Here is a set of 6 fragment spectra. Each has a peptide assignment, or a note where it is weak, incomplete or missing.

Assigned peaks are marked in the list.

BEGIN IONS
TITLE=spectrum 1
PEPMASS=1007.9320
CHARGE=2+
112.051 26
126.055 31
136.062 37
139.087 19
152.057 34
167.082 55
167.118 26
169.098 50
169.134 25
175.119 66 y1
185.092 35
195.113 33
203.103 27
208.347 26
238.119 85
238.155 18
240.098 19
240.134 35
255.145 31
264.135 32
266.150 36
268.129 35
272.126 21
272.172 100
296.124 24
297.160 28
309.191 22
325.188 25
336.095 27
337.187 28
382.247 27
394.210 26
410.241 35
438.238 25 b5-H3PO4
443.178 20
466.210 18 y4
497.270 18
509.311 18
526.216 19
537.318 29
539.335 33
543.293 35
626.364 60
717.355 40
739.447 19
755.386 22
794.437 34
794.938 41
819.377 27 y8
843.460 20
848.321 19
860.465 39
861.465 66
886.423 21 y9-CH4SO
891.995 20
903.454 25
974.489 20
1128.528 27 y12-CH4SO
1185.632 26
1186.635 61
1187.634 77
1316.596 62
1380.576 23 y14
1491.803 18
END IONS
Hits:
#1 S(ph)ISPAVGMGGQMGPQAGM(ox)SR	0.60
#2 SIS(ph)PAVGMGGQMGPQAGM(ox)SR	0.25
Localization is not certain.
Neutral mass: 2013.849 Da

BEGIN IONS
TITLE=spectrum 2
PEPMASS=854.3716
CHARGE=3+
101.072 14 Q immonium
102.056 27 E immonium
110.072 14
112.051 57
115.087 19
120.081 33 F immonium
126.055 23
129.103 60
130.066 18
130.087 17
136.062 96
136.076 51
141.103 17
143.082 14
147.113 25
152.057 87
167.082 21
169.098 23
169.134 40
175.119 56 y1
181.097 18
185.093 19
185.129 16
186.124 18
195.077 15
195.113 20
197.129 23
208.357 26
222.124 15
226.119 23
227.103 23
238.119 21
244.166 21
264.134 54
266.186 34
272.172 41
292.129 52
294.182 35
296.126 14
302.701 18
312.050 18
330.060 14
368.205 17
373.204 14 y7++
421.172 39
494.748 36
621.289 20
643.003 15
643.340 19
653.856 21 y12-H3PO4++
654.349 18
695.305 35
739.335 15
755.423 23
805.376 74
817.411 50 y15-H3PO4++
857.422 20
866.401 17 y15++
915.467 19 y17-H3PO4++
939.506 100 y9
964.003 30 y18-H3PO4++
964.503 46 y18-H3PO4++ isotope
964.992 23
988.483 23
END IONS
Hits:
#1 (ac)-TS(ph)PEPPVPDDQRT(ph)PPPPTFAGR	0.85
Mods: acetylation on the N-terminus, phosphorylation on S2 and phosphorylation on T13
Formula: C106H163N29O41P2
Calculated monoisotopic mass: 2560.1037 Da
Neutral mass: 2560.093 Da

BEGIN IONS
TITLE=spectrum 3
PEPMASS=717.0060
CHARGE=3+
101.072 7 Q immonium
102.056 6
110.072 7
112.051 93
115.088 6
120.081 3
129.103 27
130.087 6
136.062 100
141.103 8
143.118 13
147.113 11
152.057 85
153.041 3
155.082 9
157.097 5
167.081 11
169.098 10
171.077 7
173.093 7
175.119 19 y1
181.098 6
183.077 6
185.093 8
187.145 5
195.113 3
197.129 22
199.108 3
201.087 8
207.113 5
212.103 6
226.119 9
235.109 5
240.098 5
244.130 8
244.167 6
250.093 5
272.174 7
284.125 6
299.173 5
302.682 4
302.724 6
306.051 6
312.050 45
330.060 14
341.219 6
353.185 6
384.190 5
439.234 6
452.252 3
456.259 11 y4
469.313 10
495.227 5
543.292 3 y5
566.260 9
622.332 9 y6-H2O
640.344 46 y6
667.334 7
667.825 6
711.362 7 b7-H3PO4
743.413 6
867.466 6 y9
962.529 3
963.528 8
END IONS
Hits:
#1 RATQQGS(ph)PTSTSGAVPSPPSR	0.50
#2 RATQQGSPTSTS(ph)GAVPSPPSR	0.10
#3 RATQQGSPTS(ph)TSGAVPSPPSR	0.10
#4 RATQQGSPTST(ph)SGAVPSPPSR	0.10
Localization is not certain.
Neutral mass: 2147.996 Da

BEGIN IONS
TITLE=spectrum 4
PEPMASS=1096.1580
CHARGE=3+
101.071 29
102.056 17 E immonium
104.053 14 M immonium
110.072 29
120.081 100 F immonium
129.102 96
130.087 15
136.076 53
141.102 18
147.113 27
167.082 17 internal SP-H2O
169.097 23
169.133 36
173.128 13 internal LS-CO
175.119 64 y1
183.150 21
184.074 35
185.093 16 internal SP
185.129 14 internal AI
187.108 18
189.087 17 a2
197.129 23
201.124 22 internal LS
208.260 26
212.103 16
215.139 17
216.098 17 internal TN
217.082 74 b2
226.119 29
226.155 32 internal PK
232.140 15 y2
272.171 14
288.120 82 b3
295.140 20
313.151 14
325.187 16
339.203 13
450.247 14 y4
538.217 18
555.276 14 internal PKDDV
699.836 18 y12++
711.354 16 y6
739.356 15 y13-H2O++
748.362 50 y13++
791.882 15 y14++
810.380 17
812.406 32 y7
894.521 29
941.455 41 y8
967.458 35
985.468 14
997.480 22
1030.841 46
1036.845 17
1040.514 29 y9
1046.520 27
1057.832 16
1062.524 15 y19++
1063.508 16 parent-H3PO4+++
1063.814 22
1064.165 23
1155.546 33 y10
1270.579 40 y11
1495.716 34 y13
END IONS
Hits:
#1 SEAIAS(ph)SRNS(ph)PLSMLSPKDDVETNFAFGR	0.40
#2 SEAIASSRNS(ph)PLS(ph)MLSPKDDVETNFAFGR	0.20
#3 SEAIASS(ph)RNS(ph)PLSMLSPKDDVETNFAFGR	0.10
#4 SEAIAS(ph)SRNSPLS(ph)MLSPKDDVETNFAFGR	0.10
Localization is not certain.
Neutral mass: 3285.452 Da

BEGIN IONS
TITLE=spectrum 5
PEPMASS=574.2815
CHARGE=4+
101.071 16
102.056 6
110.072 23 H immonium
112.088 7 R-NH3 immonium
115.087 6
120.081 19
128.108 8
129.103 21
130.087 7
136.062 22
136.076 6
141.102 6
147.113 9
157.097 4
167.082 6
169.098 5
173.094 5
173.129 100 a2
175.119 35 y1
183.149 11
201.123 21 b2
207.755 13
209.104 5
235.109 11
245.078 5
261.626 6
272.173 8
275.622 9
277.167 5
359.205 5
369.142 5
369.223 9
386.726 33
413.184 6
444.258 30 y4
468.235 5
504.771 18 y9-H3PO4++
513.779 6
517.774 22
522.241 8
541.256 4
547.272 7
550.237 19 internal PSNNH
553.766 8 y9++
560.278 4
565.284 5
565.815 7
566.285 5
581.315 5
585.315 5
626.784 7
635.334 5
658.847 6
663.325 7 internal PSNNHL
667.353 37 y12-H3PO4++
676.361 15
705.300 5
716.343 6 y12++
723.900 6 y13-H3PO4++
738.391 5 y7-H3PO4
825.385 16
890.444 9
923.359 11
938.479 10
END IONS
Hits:
#1 TVPSNNHLPIDNRPNT(ph)PTAR	0.90
Mods: phosphorylation on T16
Formula: C93H153N32O34P
Calculated monoisotopic mass: 2293.0965 Da
Neutral mass: 2293.097 Da

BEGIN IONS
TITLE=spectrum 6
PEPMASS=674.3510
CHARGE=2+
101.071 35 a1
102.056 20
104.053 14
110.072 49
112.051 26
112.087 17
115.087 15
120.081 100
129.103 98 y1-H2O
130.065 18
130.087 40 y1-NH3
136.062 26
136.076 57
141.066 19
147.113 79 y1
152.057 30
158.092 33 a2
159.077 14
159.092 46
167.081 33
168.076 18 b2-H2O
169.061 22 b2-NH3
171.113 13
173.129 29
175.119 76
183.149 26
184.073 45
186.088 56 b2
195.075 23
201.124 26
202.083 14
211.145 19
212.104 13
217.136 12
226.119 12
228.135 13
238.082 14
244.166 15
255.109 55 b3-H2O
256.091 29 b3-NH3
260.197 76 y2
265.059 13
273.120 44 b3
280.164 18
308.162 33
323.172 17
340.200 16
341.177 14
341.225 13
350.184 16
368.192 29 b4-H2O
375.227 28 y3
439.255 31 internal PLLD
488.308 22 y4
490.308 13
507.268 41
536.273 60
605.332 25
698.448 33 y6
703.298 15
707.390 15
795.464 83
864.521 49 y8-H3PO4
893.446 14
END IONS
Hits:
#1 QGSLPS(ph)PLLDIK	0.99
Mods: phosphorylation on S6
Formula: C57H99N14O21P
Calculated monoisotopic mass: 1346.6847 Da
Neutral mass: 1346.687 Da

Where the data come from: The sample comes from Neurospora crassa. Peptides were produced with trypsin as the protease. Analysis was carried out on Q Exactive.